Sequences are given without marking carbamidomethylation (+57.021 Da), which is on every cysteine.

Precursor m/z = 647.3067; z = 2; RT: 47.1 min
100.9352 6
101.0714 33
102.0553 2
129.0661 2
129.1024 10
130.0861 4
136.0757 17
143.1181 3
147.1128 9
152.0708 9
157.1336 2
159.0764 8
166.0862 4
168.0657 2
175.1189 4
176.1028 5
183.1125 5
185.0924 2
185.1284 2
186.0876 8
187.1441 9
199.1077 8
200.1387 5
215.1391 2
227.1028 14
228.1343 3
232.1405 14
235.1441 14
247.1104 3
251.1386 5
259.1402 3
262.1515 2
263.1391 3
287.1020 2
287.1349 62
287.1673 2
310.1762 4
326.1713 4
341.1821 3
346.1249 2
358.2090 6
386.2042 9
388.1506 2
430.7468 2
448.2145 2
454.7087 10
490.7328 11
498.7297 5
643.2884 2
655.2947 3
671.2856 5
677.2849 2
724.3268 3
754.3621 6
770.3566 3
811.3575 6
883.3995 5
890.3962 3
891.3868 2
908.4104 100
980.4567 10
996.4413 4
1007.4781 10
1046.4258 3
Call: TGQVPSFETDGR, probability 99%
PTMs: none; Theoretical neutral mass: 1292.5997 Da; Precursor mass error: -0.7 ppm; Intensity explained: 58%; Cleavages seen: 8 of 11; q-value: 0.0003; Protein: histone acetyltransferase (AXG93_1842s1080, A0A176WEQ1); Protein positions: 482-493; Measured neutral mass: 1292.599 Da; Residues whose order the peaks leave open: T1-G2, F7-E8, T9-D10
Marked peaks:
- 908.4104: y8
- 287.1349: b3
- 101.0714: Q immonium
- 232.1405: y2
- 454.7087: y8²⁺
- 1007.4781: y9
- 386.2042: b4
- 159.0764: b2
- 186.0876: int GQ
- 811.3575: y7
- 358.2090: a4
- 200.1387: int QV-CO
- 175.1189: y1
- 228.1343: int QV
- 259.1402: a3
- 724.3268: y6
- 890.3962: y8-H2O
- 448.2145: y4
- 102.0553: E immonium
- 891.3868: y8-NH3
- 346.1249: int ETD
- 185.0924: int PS

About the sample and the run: The sample was prepared from Marchantia polymorpha. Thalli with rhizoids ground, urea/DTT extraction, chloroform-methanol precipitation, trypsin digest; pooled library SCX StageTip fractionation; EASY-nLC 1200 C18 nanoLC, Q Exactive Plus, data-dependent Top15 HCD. The sample: run type: fraction series; material: thallus with rhizoids; pooled conditions: Tak-1, Tak-2, Mpfer-1, Mpmri-1; extract: strong cation exchange fractionation; fraction: SCX fraction 5. Protease: trypsin. Run on Q Exactive Plus, fragmented with HCD.